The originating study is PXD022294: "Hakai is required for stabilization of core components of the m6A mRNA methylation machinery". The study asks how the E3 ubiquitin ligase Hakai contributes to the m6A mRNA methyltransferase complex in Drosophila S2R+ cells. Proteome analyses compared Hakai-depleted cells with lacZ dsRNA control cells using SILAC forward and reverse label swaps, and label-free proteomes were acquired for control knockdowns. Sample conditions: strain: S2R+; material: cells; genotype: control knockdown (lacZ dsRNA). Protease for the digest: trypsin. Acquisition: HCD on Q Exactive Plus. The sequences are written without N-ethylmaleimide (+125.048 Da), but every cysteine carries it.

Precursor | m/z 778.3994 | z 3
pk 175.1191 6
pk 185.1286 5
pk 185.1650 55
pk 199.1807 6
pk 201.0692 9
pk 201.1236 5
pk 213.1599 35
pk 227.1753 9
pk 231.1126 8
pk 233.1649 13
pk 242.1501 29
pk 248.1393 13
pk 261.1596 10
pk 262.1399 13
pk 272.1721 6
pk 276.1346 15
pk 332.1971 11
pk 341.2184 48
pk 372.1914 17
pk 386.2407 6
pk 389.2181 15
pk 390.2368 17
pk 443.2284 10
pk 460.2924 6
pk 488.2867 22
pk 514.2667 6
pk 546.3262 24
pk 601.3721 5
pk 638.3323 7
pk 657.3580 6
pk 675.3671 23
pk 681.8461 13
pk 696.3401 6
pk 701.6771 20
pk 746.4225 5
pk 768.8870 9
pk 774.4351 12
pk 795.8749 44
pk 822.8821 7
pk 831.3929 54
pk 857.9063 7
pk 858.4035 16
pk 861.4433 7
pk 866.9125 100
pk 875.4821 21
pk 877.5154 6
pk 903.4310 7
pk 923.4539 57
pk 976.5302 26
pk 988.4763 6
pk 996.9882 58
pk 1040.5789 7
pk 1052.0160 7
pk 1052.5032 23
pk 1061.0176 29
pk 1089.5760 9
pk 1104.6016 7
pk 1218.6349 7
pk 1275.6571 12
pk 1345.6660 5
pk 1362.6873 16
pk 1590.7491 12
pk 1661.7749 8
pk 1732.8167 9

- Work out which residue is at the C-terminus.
  Residue: lysine (K).

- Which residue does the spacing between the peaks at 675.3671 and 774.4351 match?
  The gap comes to 99.0680. The residue that fits is valine (V), residue mass 99.0684.

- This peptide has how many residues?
  21 residues.

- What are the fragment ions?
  {"y2 +DK": 262.1399, "y3 +K": 390.2368, "y5 +GV": 546.3262, "y6 +E": 675.3671, "y7 +V": 774.4351, "y8 +T": 875.4821, "y9 +T": 976.5302, "y11 +NQ": 1218.6349, "y12 +G": 1275.6571, "y12++": 638.3323, "y13 +S": 1362.6873, "y13++": 681.8461, "y14 +C": 1590.7491, "y14++": 795.8749, "y15 +A": 1661.7749, "y15++": 831.3929, "y16 +A": 1732.8167, "y16++": 866.9125, "y17++ +I": 923.4539, "y18++ +F": 996.9882, "y19++ +Q": 1061.0176, "b2 +VL": 213.1599, "b3 +Q": 341.2184, "b4 +F": 488.2867, "b5 +I": 601.3721, "y6-H2O": 657.3580, "y13-NH3": 1345.6660, "y15-NH3++": 822.8821, "y16-H2O++": 857.9063, "y16-NH3++": 858.4035, "y18-NH3++": 988.4763, "y19-H2O++": 1052.0160, "y19-NH3++": 1052.5032, "a2": 185.1650, "a4": 460.2924, "internal IA": 185.1286, "internal TV": 201.1236, "internal FI-CO": 233.1649, "internal LQ": 242.1501, "internal QF-CO": 248.1393, "internal FI": 261.1596, "internal QF": 276.1346, "internal FIA": 332.1971, "internal LQF": 389.2181}

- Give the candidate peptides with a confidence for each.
  1. VLQFIAACSGNQTTVEGVKDK (99%)

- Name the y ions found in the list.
  y2, y3, y5, y6, y7, y8, y9, y11, y12, y13, y14, y15, y16, y17, y18 and y19.

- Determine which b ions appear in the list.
  b2, b3, b4 and b5.

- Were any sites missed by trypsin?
  1, on the C-terminal side of K19.